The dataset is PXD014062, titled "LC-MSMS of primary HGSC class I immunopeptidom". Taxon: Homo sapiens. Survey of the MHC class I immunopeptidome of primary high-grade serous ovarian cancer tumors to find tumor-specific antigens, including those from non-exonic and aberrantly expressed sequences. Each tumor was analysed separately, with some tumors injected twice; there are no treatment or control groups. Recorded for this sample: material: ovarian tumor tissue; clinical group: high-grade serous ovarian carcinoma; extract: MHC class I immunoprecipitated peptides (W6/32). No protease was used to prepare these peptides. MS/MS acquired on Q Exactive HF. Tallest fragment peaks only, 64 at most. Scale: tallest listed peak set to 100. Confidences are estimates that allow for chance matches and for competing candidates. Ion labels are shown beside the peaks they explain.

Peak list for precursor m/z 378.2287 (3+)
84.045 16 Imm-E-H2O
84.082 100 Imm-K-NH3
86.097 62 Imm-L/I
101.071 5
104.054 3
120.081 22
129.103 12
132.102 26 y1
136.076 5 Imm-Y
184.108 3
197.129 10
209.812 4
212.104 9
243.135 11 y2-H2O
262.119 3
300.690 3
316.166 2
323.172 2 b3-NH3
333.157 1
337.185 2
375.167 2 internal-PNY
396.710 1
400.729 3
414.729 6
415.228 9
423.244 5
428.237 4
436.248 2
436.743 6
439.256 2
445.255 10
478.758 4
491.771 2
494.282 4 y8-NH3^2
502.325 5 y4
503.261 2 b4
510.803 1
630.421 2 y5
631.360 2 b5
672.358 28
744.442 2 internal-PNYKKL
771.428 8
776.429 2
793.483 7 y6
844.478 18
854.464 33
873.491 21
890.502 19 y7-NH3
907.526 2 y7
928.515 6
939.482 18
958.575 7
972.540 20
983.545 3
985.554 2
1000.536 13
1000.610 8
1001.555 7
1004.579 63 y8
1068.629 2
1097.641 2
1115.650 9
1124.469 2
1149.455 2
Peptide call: KPNYKKLEL - 99%
Modified residues: none
Formula: C53H89N13O14
Theoretical neutral mass: 1131.6652 Da
Matched intensity: 49%
Bond coverage: 6 of 8
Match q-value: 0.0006
Species: Homo sapiens
Observed mass: 1131.664 Da
Residues the ladder does not order: K6-E8